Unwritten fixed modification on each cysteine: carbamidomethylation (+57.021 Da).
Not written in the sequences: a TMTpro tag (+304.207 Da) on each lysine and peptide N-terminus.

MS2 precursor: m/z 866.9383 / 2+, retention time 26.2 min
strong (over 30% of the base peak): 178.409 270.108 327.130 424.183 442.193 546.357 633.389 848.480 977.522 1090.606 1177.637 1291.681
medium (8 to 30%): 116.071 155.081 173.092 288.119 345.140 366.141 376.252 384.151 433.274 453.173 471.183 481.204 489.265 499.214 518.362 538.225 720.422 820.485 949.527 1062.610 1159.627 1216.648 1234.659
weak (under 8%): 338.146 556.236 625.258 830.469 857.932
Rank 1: AGLSSQELSGGPGDGP [99%]
Mods: only the fixed ones
Molecular formula: C66[13C]7H118N18[15N]2O28
Calculated mass: 1731.8600 Da
Error: +1.2 ppm
Explained intensity: 83%
Bonds covered: 15 of 15
Taxon: Homo sapiens
Precursor neutral mass: 1731.862 Da
Fragment ions:
977.522  b7
442.193  y5
327.130  y4-H2O
270.108  y3-H2O
1090.606  b8
1291.681  b11
424.183  y5-H2O
848.480  b6
546.357  b3
1177.637  b9
633.389  b4
1234.659  b10
481.204  y6-H2O
499.214  y6
173.092  y2
720.422  b5
376.252  b1
1159.627  b9-H2O
1216.648  b10-H2O
949.527  a7
433.274  b2
116.071  y1
1062.610  a8
538.225  y7-H2O
345.140  y4
155.081  y2-H2O
288.119  y3
518.362  a3
820.485  a6
625.258  y8-H2O
556.236  y7
830.469  b6-H2O
857.932  p-H2O++

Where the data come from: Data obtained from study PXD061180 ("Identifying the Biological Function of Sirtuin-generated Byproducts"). Sample organism: Homo sapiens. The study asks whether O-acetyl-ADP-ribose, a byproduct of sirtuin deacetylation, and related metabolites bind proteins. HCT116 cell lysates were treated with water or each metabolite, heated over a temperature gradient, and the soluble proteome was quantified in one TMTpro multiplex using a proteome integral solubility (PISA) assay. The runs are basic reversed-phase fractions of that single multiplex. Sample details: strain: HCT116; material: cell lysate; extract: soluble fraction after 48-58 °C heat gradient; multiplexed treatments: water control, O-acetyl-ADP-ribose, ADP-ribose, nicotinamide, NAD, AMP (1 mM each). Digestion enzyme: trypsin. Measured on Orbitrap Fusion Lumos (HCD).